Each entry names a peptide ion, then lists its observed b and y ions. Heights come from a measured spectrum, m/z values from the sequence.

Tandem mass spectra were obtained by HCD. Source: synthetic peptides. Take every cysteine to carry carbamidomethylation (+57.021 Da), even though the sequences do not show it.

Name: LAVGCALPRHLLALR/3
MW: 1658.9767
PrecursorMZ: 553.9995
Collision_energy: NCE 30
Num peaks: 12
175.119 116 y1
185.128 295 b2
284.197 20 b3
472.324 19 y4
488.314 72 y8++
544.856 17 y9++
580.375 93 y10++
660.390 154 y11++
688.901 876 y12++
738.435 999 y13++
773.954 405 y14++
782.423 202 b8

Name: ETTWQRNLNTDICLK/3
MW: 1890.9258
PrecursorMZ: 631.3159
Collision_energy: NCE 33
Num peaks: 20
147.113 999 y1
231.098 225 b2
260.197 454 y2
332.145 50 b3
420.228 950 y3
515.259 76 b8++
533.312 879 y4
623.832 438 y10++
648.339 582 y5
687.862 963 y11++
749.386 847 y6
780.901 952 y12++
802.384 74 b6
831.425 926 y13++
863.429 692 y7
873.417 97 b14++
881.949 132 y14++
916.427 183 b7
976.513 65 y8
1029.511 123 b8

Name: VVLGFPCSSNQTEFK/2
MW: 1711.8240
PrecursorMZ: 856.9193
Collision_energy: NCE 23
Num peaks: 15
147.113 18 y1
199.144 217 b2
294.181 68 y2
312.228 76 b3
369.250 167 b4
516.318 467 b5
599.264 390 y10++
672.798 111 y11++
701.309 79 y12++
757.851 392 y13++
853.405 23 y7
1100.468 25 y9
1197.521 999 y10
1344.589 19 y11
1401.610 143 y12

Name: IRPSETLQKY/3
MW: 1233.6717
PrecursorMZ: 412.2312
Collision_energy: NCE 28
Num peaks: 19
182.081 371 y1
270.192 286 b2
276.163 126 y4++
292.164 163 b5++
310.176 471 y2
326.687 53 y5++
342.687 136 b6++
438.235 418 y3
454.277 316 b4
483.251 42 y8++
527.306 54 b9++
551.319 397 y4
561.301 68 y9++
583.320 999 b5
652.366 305 y5
684.367 699 b6
797.452 49 b7
868.441 29 y7
925.510 57 b8

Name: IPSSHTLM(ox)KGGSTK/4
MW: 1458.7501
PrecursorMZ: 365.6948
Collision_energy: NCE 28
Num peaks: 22
147.113 152 y1
211.144 17 b2
248.160 53 y2
289.169 70 y6++
312.161 66 b6++
359.190 46 y10+++
362.687 95 y7++
388.201 50 y11+++
392.214 64 y4
417.212 188 y12+++
419.229 83 y8++
449.235 376 y5
449.563 999 y13+++
469.752 76 y9++
538.282 150 y10++
577.330 165 y6
581.798 184 y11++
623.315 65 b6
625.314 539 y12++
724.366 142 y7
837.450 56 y8
938.498 85 y9

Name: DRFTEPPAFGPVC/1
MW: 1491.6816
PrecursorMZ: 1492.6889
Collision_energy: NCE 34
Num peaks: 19
179.048 24 y1
272.135 66 b2
278.117 9 y2
375.170 89 y3
419.204 32 b3
432.191 103 y4
520.251 74 b4
579.260 71 y5
649.294 921 b5
650.297 24 y6
746.347 16 b6
747.349 83 y7
844.402 999 y8
914.437 48 b8
973.445 13 y9
1061.505 46 b9
1118.526 36 b10
1314.648 88 b12
1377.662 292 y12

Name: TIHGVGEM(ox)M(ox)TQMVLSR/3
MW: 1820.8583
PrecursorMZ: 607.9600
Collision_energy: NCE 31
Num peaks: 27
175.119 149 y1
215.139 63 b2
262.151 214 y2
347.680 37 b7++
352.198 249 b3
375.235 416 y3
409.219 102 b4
421.197 327 b8++
474.303 553 y4
491.246 27 y8++
494.715 119 b9++
508.288 168 b5
545.239 91 b10++
565.309 79 b6
605.344 999 y5
609.268 64 b11++
674.788 55 b12++
694.352 218 b7
733.403 637 y6
804.371 26 y14++
824.381 23 b15++
834.450 399 y7
841.387 285 b8
981.486 106 y8
988.423 67 b9
1089.470 53 b10
1217.529 25 b11

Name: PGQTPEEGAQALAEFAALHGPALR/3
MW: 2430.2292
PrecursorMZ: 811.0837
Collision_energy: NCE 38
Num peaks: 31
155.081 305 b2
175.119 444 y1
283.140 737 b3
288.203 48 y2
325.690 353 y6++
384.188 358 b4
417.751 50 y8++
453.269 75 y9++
456.293 298 y4
513.314 999 y5
526.804 54 y10++
591.325 40 y11++
610.283 70 b6
626.844 59 y12++
650.373 794 y6
718.904 40 y14++
739.326 63 b7
763.457 295 y7
834.494 436 y8
905.532 443 y9
995.443 95 b10
1024.532 54 y20++
1052.600 347 y10
1066.480 195 b11
1179.564 47 b12
1181.643 331 y11
1252.680 583 y12
1365.764 223 y13
1379.644 46 b14
1436.801 248 y14
1564.859 83 y15